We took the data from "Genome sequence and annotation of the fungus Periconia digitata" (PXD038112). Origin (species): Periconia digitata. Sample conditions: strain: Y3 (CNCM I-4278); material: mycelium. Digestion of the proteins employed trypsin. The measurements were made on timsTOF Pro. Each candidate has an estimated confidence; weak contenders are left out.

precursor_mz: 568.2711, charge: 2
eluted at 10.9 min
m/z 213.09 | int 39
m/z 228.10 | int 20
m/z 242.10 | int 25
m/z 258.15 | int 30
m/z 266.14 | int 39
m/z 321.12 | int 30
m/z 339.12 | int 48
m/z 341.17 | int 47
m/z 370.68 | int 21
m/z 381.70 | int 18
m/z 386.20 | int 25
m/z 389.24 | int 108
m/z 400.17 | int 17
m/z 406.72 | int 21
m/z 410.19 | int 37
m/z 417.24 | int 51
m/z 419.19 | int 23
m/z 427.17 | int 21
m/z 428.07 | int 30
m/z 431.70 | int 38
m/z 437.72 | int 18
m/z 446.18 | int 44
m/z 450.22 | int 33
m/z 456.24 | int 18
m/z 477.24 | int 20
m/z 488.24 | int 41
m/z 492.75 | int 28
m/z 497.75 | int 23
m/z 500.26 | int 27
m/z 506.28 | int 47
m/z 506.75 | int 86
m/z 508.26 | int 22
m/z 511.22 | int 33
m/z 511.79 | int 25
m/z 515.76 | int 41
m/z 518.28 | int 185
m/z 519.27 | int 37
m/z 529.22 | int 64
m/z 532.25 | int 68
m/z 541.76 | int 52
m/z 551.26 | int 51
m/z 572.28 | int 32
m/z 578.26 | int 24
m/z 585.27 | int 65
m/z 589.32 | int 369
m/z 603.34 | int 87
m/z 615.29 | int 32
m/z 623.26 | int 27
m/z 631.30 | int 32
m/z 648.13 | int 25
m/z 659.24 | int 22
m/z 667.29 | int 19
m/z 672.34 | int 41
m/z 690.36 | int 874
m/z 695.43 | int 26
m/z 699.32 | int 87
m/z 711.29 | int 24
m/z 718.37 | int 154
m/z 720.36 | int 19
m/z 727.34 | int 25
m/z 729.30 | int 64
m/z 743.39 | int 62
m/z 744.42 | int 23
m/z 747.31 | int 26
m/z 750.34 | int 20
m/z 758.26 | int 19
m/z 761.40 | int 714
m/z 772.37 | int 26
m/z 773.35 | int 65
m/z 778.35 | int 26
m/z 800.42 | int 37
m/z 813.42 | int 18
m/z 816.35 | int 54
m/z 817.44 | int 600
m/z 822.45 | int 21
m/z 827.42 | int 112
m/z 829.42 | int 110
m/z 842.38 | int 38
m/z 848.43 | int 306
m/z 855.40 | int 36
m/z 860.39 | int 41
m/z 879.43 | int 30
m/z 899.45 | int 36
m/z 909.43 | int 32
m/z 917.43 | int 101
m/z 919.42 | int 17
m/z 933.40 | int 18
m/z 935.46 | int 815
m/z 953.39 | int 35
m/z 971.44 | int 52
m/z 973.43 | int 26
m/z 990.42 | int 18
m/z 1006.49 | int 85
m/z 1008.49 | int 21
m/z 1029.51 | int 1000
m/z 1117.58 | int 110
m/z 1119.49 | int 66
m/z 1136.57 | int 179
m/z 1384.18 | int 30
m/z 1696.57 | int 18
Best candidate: EASSATAELEK
Confidence: high, 99%
Molecular formula: C46H78N12O21 | Calculated mass: 1134.5404 Da | Error: -11.3 ppm | Cleavages seen: 9 of 10 | From protein: CAP-Gly domain-containing protein (PDIGIT_LOCUS1125, A0A9W4XPQ8) | Protein positions: 330-340 | Species: Periconia digitata | Measured neutral mass: 1134.528 Da
Annotation: 389.24 -> y3 | 518.28 -> y4 | 589.32 -> y5 | 690.36 -> y6 | 761.40 -> y7 | 848.43 -> y8 | 935.46 -> y9 | 1006.49 -> y10 | 446.18 -> b5 | 747.31 -> b8 | 860.39 -> b9 | 258.15 -> y2-H2O | 500.26 -> y4-H2O | 572.28 -> y5-NH3 | 672.34 -> y6-H2O | 743.39 -> y7-H2O | 529.22 -> b6-H2O | 729.30 -> b8-H2O | 842.38 -> b9-H2O